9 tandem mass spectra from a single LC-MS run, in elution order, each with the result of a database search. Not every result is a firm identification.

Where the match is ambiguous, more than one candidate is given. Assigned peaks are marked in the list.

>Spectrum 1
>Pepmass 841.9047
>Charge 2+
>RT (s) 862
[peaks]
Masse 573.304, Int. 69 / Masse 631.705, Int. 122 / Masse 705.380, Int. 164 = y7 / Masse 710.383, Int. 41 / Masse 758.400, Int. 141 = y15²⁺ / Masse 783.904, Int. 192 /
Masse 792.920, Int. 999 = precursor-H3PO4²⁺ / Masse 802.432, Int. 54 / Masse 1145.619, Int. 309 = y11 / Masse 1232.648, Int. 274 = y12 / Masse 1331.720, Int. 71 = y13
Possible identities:
1) S[Phospho]PSVSPSKQPVSTSSK: 0.90
Elemental formula: C67H116N19O29P; Mass error: +1.5 ppm; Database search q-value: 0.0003; Stretches of unproven order: P2-S3, P6-Q9, P10-K16

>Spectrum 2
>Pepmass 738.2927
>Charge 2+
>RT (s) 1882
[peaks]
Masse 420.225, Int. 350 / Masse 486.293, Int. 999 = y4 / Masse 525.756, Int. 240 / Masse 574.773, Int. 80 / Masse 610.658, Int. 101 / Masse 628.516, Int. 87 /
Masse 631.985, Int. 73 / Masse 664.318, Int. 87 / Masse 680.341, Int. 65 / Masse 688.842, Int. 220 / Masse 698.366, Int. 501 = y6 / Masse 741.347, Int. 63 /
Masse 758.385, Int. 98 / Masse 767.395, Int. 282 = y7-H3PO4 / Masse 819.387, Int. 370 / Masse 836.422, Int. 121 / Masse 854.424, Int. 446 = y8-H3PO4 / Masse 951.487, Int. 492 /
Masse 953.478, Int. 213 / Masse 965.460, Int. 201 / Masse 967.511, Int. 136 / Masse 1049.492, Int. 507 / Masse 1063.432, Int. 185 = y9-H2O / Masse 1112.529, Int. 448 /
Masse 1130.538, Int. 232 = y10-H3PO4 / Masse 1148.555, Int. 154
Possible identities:
1) SC[Carbamidomethyl]FESS[Phospho]PDPELK: 0.85
2) SC[Carbamidomethyl]FES[Phospho]SPDPELK: 0.05
Positional isomers that this scan does not fully resolve.
Elemental formula: C59H91N14O26PS; Mass error: +1.4 ppm; Stretches of unproven order: S1-S6, P7-D8, P9-K12

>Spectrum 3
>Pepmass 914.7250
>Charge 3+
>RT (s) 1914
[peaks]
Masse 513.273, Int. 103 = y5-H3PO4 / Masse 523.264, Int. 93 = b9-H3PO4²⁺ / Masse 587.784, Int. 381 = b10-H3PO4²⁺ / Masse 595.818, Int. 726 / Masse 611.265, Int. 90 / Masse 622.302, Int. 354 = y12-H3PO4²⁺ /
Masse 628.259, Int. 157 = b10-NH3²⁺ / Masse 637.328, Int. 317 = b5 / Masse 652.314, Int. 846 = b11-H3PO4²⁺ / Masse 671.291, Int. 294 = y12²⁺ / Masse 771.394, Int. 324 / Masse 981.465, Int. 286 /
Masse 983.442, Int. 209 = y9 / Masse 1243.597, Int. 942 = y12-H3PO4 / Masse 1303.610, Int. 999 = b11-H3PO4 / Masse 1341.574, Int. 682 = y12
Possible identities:
1) HIKEEPLS[Phospho]EEEPC[Carbamidomethyl]TSTAIAS[Phospho]PEK: 0.75
2) HIKEEPLS[Phospho]EEEPC[Carbamidomethyl]TS[Phospho]TAIASPEK: 0.05
3) HIKEEPLS[Phospho]EEEPC[Carbamidomethyl]TST[Phospho]AIASPEK: 0.05
Positional isomers that this scan does not fully resolve.

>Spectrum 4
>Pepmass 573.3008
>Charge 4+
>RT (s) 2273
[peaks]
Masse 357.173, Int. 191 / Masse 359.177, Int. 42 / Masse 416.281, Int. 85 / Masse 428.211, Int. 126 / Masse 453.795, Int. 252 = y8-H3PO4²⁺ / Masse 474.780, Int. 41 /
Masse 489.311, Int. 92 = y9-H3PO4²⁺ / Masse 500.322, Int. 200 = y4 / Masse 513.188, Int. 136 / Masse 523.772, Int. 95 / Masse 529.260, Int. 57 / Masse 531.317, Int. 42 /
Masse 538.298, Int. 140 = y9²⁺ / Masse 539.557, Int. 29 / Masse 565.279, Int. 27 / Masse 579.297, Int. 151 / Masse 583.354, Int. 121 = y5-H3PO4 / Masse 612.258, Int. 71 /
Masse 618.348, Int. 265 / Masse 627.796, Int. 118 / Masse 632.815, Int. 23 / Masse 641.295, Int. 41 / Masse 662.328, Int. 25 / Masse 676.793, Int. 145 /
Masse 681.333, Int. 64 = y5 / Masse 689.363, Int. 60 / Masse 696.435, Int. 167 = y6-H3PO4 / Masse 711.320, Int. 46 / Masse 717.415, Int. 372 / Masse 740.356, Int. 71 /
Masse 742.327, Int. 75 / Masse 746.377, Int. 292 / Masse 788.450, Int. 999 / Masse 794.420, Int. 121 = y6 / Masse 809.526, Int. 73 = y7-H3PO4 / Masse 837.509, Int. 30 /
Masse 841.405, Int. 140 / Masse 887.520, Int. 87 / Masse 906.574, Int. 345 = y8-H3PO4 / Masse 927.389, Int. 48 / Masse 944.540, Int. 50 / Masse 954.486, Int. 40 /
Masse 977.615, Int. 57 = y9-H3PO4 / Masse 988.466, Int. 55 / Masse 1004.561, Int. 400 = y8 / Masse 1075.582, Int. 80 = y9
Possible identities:
1) NFTKPQDGDVIAPLIT[Phospho]PQKK: 0.90
Elemental formula: C100H165N26O33P; Mass error: -1.3 ppm; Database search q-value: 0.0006; Stretches of unproven order: N1-I11, P13-L14, P17-K20

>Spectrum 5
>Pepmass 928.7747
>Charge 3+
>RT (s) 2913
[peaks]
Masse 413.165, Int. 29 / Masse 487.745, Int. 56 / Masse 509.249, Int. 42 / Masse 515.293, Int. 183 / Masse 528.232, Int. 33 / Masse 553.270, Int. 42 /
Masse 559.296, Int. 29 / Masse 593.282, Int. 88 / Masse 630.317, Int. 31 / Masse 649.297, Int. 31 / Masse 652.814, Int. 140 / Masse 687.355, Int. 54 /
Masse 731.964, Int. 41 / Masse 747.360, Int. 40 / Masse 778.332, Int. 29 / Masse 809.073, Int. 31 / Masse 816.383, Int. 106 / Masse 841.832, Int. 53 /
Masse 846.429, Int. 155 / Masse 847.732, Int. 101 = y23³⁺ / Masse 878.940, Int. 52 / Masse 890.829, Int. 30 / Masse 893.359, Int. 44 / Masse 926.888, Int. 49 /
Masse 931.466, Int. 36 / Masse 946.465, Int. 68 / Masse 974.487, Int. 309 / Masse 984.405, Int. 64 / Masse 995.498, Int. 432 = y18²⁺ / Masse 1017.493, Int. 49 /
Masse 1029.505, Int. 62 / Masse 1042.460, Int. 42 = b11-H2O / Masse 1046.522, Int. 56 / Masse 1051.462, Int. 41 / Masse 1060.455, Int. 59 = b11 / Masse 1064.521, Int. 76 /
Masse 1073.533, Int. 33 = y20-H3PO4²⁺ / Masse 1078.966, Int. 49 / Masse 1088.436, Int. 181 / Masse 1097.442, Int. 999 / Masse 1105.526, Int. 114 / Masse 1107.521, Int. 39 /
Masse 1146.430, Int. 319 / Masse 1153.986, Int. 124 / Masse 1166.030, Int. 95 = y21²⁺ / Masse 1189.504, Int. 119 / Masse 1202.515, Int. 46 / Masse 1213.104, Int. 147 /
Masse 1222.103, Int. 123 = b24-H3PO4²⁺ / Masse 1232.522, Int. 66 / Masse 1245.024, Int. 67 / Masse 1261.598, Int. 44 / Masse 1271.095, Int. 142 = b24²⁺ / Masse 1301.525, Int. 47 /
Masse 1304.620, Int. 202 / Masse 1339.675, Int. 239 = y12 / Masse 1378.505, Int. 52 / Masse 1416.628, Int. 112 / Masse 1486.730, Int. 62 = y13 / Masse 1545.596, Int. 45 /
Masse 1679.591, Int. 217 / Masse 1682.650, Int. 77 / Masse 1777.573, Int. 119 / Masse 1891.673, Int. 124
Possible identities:
1) GSVPLSSS[Phospho]PPATHFPDETEITNPVPK: 0.60
2) GSVPLSS[Phospho]SPPATHFPDETEITNPVPK: 0.20
3) GSVPLS[Phospho]SSPPATHFPDETEITNPVPK: 0.05
Positional isomers that this scan does not fully resolve.

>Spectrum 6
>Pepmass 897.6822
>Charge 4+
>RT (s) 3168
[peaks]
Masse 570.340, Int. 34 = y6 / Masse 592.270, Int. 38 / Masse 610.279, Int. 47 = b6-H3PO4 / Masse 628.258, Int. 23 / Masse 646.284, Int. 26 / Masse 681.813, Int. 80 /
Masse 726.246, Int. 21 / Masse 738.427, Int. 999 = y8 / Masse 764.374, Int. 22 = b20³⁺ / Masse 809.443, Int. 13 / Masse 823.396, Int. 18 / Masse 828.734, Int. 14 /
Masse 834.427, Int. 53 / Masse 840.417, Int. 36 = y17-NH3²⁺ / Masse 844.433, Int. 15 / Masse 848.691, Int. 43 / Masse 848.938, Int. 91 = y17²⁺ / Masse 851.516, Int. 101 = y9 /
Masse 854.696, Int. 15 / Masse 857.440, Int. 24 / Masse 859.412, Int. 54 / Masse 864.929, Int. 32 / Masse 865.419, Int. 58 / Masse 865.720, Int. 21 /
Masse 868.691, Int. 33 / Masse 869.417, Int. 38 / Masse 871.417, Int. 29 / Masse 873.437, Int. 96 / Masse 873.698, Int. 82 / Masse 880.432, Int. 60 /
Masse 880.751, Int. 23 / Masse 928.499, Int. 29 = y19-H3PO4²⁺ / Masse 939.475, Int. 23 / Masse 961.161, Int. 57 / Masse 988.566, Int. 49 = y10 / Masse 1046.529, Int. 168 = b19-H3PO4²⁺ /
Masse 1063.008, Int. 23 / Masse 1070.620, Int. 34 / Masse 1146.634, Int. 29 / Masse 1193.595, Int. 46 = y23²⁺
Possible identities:
1) SS[Phospho]PQLDPLRKSPTM[Oxidation]EQAVQTAS[Phospho]AHLPAPAAVGR: 0.25
2) SS[Phospho]PQLDPLRKSPTM[Oxidation]EQAVQT[Phospho]ASAHLPAPAAVGR: 0.15
3) S[Phospho]SPQLDPLRKSPTM[Oxidation]EQAVQTAS[Phospho]AHLPAPAAVGR: 0.15
4) S[Phospho]SPQLDPLRKSPTM[Oxidation]EQAVQT[Phospho]ASAHLPAPAAVGR: 0.10
Positional isomers that this scan does not fully resolve.

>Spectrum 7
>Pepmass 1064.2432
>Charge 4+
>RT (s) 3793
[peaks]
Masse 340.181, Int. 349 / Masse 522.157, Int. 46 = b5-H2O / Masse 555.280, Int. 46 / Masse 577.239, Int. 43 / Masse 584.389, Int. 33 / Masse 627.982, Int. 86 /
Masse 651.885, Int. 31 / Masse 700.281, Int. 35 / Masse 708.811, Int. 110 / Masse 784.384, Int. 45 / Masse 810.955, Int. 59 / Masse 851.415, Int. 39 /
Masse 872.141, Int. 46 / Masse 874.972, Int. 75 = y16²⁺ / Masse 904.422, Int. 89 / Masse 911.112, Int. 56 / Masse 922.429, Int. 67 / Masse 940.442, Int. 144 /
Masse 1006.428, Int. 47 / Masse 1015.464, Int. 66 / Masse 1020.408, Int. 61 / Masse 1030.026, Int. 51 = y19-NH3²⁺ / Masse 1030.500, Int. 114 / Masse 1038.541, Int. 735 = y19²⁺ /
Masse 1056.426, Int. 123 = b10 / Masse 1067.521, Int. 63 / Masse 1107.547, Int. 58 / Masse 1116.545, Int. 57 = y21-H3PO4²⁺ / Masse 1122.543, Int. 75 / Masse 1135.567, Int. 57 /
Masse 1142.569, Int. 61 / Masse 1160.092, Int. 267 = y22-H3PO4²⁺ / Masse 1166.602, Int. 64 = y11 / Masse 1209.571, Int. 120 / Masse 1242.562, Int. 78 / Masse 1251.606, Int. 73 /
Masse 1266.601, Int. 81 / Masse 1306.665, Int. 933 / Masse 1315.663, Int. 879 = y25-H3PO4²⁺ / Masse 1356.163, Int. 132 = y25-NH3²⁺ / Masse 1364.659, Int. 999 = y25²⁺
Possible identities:
1) SSS[Phospho]PTSSLTQPIEMPTLSSS[Phospho]PTEERPTVGPGQQDNPLLK: 0.15
2) SSS[Phospho]PTSSLTQPIEMPTLS[Phospho]SSPTEERPTVGPGQQDNPLLK: 0.05
3) SSS[Phospho]PTSSLTQPIEMPTLSS[Phospho]SPTEERPTVGPGQQDNPLLK: 0.05
Positional isomers that this scan does not fully resolve.

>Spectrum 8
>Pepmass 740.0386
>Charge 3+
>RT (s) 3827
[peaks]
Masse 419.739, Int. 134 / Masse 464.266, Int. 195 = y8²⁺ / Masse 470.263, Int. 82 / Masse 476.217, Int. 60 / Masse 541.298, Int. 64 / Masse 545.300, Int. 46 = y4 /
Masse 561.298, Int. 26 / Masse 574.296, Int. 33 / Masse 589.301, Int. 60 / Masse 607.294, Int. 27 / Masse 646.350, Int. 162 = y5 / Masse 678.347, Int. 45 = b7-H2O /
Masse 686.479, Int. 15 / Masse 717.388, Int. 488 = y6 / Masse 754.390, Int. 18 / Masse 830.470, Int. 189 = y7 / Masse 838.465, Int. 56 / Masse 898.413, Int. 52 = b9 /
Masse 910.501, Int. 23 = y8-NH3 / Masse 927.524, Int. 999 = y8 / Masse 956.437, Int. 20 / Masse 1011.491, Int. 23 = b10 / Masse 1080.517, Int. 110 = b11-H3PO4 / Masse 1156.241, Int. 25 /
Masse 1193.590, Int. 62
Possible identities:
1) EPTPSIASDIS[Phospho]LPIATQELR: 0.80
2) EPT[Phospho]PSIASDISLPIATQELR: 0.05
Positional isomers that this scan does not fully resolve.

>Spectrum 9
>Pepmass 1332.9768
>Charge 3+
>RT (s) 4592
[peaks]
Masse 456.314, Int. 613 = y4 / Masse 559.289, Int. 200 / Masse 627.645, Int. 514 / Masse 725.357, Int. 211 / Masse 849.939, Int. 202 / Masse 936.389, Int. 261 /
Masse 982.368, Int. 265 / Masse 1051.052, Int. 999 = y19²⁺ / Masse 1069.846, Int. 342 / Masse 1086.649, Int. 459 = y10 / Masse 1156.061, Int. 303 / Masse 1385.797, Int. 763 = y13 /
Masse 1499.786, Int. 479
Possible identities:
1) ILLPS[Phospho]FQDSEDDDDILPNM[Oxidation]DKNPTTPSSVIFPLVK: 0.30
2) ILLPSFQDS[Phospho]EDDDDILPNM[Oxidation]DKNPTTPSSVIFPLVK: 0.30
Positional isomers that this scan does not fully resolve.

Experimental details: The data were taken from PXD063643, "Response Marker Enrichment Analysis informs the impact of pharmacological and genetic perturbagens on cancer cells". Species of origin: Homo sapiens. Recorded for this sample: strain: P31/FUJ; material: acute myeloid leukaemia cell line cells; health: acute myeloid leukaemia; treatment: cytarabine; dose: 2 µM; time: 6 h; extract: phosphopeptide enrichment (TiO2). Cleavage enzyme: trypsin. Instrument | Q Exactive.